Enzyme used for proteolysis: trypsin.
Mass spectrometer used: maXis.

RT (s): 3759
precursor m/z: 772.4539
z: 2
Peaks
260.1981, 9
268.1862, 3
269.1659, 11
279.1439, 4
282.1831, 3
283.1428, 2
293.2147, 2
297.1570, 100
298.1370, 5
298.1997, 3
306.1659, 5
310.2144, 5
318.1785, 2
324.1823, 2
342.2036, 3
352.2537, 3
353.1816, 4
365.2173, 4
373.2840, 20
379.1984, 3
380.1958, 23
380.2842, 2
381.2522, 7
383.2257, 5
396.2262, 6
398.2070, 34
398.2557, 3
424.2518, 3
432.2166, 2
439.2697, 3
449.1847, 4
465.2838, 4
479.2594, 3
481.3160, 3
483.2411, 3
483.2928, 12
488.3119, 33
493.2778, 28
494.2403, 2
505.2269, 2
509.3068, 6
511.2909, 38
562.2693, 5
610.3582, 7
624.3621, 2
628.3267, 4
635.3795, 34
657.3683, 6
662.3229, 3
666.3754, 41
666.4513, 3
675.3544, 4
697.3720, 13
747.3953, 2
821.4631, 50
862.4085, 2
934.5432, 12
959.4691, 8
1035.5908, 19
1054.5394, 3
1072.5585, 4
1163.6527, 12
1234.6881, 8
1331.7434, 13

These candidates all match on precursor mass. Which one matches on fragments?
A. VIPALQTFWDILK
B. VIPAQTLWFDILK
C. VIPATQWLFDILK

Candidate B.

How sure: 99%
Ions assigned: 260.20: y2 | 373.28: y3 | 488.31: y4 | 635.38: y5 | 821.46: y6 | 934.54: y7 | 1035.59: y8 | 1163.65: y9 | 1234.69: y10 | 1331.74: y11 | 666.38: y11 2+ | 310.21: b3 | 381.25: b4 | 509.31: b5 | 610.36: b6 | 657.37: y11-H2O 2+ | 481.32: a5 | 282.18: IPA internal | 297.16: PAQ internal | 342.20: DIL internal | 398.21: PAQT internal | 449.18: WFD internal | 511.29: PAQTL internal | 562.27: LWFD internal | 697.37: PAQTLW internal